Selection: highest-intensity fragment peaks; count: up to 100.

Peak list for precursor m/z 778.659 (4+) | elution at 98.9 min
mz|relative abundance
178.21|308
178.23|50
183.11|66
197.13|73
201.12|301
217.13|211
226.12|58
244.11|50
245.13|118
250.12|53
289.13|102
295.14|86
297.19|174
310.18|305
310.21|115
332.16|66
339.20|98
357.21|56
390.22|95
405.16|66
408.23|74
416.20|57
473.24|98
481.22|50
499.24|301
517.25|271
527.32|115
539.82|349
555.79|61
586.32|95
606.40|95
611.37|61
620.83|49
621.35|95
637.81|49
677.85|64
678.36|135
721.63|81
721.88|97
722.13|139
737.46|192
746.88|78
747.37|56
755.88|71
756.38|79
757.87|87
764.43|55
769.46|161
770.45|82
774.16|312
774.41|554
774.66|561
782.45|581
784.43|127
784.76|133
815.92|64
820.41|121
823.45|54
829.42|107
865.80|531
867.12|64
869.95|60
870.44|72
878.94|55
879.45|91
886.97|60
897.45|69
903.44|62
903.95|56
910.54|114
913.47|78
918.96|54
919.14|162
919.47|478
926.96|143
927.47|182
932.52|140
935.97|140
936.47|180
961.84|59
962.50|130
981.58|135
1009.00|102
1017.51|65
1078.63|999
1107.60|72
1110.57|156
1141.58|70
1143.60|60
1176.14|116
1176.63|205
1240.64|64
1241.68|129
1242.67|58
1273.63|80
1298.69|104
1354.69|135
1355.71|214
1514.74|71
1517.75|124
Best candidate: EVKC(+57.02)PFPLRPDNGFVNYPAKPVLYYK (firm, 99%)
Monoisotopic mass: 3110.6052 Da
Matched intensity: 73%
Bonds covered: 16 of 25
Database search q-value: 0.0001
Source protein: Beta-2-glycoprotein 1 (EGK_08894, G7NJA8)
Residues: 202-227
Species: Macaca mulatta
Peaks accounted for:
- 197.13: PV internal
- 201.12: a2
- 217.13: PF-CO internal
- 245.13: PF internal
- 250.12: b4-H2O²⁺
- 289.13: KC(+57.02) internal
- 297.19: PAK internal
- 310.18: y2
- 310.21: PVL internal
- 332.16: YPA internal
- 339.20: b3-H2O
- 357.21: b3
- 405.16: C(+57.02)PF internal
- 473.24: y3
- 499.24: b4-H2O
- 517.25: b4
- 539.82: y9²⁺
- 555.79: b9-NH3²⁺
- 586.32: y4
- 606.40: PAKPVL internal
- 611.37: PFPLR internal
- 621.35: y10²⁺
- 721.63: y24⁴⁺
- 721.88: y24⁴⁺ M+1
- 722.13: y24⁴⁺ M+2
- 746.88: b13-H2O²⁺
- 747.37: b13-NH3²⁺
- 755.88: b13²⁺
- 756.38: b13²⁺ M+1
- 774.16: precursor-H2O⁴⁺
- 774.41: precursor-NH3⁴⁺
- 774.66: precursor-NH3⁴⁺ M+1
- 782.45: y6
- 784.43: y20³⁺
- 820.41: b14-H2O²⁺
- 829.42: b14²⁺
- 865.80: y22³⁺
- 869.95: b15-H2O²⁺
- 870.44: b15-NH3²⁺
- 878.94: b15²⁺
- 879.45: b15²⁺ M+1
- 886.97: y15²⁺
- 910.54: y7
- 919.14: y23³⁺
- 919.47: y23³⁺ M+1
- 926.96: b16-H2O²⁺
- 927.47: b16-NH3²⁺
- 935.97: b16²⁺
- 936.47: b16²⁺ M+1
- 961.84: y24³⁺
- 981.58: y8
- 1009.00: b17-NH3²⁺
- 1017.51: b17²⁺
- 1078.63: y9
- 1110.57: b9-NH3
- 1176.14: y20²⁺
- 1176.63: y20²⁺ M+1
- 1241.68: y10

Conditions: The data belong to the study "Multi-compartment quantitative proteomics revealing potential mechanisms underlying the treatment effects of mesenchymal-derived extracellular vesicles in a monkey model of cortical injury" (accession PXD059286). Material from Macaca mulatta was analysed. Conditions of this sample: material: depleted plasma; health: cortical injury of primary motor cortex; time: 14 days after injury (before second infusion). The digest was prepared with trypsin. Fragment spectra were generated by HCD and measured on Orbitrap Fusion Lumos.